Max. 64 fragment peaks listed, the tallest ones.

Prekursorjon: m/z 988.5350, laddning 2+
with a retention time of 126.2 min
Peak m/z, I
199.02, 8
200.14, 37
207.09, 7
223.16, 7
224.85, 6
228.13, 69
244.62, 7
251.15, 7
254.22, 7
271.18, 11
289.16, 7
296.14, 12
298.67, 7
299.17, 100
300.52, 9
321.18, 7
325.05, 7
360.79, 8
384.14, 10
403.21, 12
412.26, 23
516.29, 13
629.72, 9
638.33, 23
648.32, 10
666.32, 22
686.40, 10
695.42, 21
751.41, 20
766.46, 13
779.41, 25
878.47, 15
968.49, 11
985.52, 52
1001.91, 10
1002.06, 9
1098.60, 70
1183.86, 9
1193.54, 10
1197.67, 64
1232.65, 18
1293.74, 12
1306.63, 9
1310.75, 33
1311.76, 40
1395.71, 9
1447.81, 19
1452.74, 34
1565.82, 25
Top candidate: VGVDASHLVLGQNGILNNR
Est. probability: 99%
Chemical formula: C84H142N28O27 | Cleavages seen: 8 of 18 | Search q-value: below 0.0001 | Protein: Bifunctional enzyme LpxC/FabZ (lpxC/fabZ, Q8KBX0) | Location: 235-253 | Precursor neutral mass: 1975.055 Da | Order taken from the database: V1-S6, G11-I15, N18-R19
Explained peaks: 289.16 -> y2; 403.21 -> y3; 516.29 -> y4; 985.52 -> y9; 1098.60 -> y10; 1197.67 -> y11; 1310.75 -> y12; 1447.81 -> y13; 666.32 -> b7; 779.41 -> b8; 878.47 -> b9; 968.49 -> y9-NH3; 648.32 -> b7-H2O; 638.33 -> a7; 751.41 -> a8; 296.14 -> int(ASH); 299.17 -> int(LGQ); 1311.76 -> y12 isotope

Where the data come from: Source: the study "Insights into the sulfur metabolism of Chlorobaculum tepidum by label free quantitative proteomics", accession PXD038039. The sample analysed here came from Chlorobaculum tepidum TLS. The peptides result from digestion with trypsin. For these spectra the fragmentation method was HCD.